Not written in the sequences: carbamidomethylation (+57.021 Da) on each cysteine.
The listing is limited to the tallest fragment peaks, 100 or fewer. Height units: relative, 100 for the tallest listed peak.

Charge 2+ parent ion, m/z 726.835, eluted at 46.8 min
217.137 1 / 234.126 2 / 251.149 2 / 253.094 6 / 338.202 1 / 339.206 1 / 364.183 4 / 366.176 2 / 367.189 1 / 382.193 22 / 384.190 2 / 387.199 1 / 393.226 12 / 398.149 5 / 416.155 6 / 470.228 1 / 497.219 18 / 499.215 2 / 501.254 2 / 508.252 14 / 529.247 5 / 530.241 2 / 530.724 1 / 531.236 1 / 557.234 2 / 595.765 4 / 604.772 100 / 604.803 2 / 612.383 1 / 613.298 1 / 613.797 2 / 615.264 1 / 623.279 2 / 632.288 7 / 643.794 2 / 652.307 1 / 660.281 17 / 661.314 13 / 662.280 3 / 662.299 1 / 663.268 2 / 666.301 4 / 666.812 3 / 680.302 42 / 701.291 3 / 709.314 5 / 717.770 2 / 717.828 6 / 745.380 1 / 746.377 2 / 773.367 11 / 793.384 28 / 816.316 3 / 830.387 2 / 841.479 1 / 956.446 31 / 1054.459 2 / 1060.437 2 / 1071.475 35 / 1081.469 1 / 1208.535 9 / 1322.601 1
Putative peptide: MLHDYIGDDAFR
Posterior probability: 99%
PTMs: none; Bond coverage: 9 of 11; Observed mass: 1451.655 Da; Residues the ladder does not order: A10-R12
Assigned peaks: 217.137: a2 | 251.149: int(LH) | 253.094: int(HD) | 364.183: b3-H2O | 366.176: int(LHD) | 382.193: b3 | 393.226: y3 | 416.155: int(HDY) | 497.219: b4 | 508.252: y4 | 530.724: b9(2+) | 557.234: b10-H2O(2+) | 595.765: y10-H2O(2+) | 604.772: y10(2+) | 623.279: y5 | 632.288: a5 | 652.307: y11-H2O(2+) | 660.281: b5 | 661.314: y11(2+) | 663.268: y6-NH3 | 680.302: y6 | 717.828: parent-H2O(2+) | 773.367: b6 | 793.384: y7 | 830.387: b7 | 956.446: y8 | 1060.437: b9 | 1071.475: y9 | 1208.535: y10

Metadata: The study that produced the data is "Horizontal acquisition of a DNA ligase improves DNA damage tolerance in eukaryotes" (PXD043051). Taxon: Adineta vaga. The peptides result from digestion with trypsin. Analysis was carried out on timsTOF Pro.